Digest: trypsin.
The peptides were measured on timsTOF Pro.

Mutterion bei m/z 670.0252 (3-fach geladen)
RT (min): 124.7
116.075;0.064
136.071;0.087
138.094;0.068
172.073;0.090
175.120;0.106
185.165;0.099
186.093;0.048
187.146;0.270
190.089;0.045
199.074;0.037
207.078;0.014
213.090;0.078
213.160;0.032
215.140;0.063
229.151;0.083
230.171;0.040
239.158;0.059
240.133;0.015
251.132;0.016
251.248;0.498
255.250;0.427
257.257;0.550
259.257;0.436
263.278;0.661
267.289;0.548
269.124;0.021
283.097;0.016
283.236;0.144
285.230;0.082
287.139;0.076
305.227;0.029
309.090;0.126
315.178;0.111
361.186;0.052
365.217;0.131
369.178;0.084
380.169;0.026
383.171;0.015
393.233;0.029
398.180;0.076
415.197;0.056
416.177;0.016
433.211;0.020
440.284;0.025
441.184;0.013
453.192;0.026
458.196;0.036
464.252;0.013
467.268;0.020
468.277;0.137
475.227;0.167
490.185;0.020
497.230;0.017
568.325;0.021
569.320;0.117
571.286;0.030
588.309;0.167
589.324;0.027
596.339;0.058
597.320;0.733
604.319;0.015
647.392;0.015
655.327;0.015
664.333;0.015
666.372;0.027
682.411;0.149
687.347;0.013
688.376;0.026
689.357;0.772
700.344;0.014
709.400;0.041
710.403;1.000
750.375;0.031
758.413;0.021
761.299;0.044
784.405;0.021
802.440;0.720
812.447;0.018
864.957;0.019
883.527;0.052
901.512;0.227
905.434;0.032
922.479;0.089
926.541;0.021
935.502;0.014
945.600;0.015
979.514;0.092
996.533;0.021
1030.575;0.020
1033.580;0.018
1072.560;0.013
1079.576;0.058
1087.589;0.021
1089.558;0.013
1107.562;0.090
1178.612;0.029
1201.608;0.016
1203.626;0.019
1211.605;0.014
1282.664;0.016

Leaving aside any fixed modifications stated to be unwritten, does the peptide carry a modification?
Yes. Modification list: a TMTpro tag on the N-terminus.

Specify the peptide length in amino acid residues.
A total of 15 residues.

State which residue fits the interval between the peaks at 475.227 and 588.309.
With a residue mass of 113.084, leucine or isoleucine (L/I) matches the gap of 113.082.

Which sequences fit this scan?
[TMTpro]-YELPDGQVITIGNER
Assignment confidence: 99%

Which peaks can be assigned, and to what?
mz,ion
175.120,y1
475.227,y4
588.309,y5
689.357,y6
802.440,y7
901.512,y8
1201.608,y11
468.277,b1
597.320,b2
710.403,b3
922.479,b5
1107.562,b7
458.196,y4-NH3
571.286,y5-NH3
1089.558,b7-H2O
440.284,a1
569.320,a2
682.411,a3
172.073,internal-GN
185.165,internal-VI-CO
213.160,internal-VI
215.140,internal-IT

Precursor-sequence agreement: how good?
The error is -3.0 ppm relative to the theoretical m/z of 670.0272.

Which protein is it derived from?
Actin, cytoplasmic 1 (ACTB, P48975), residues 240 to 254 (other genes whose proteins hold it: 18).

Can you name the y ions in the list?
y1, y4, y5, y6, y7, y8 and y11.

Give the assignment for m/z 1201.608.
The peak at m/z 1201.608 is the ion y11, which here means the last 11 residues (DGQVITIGNER), charge 1+.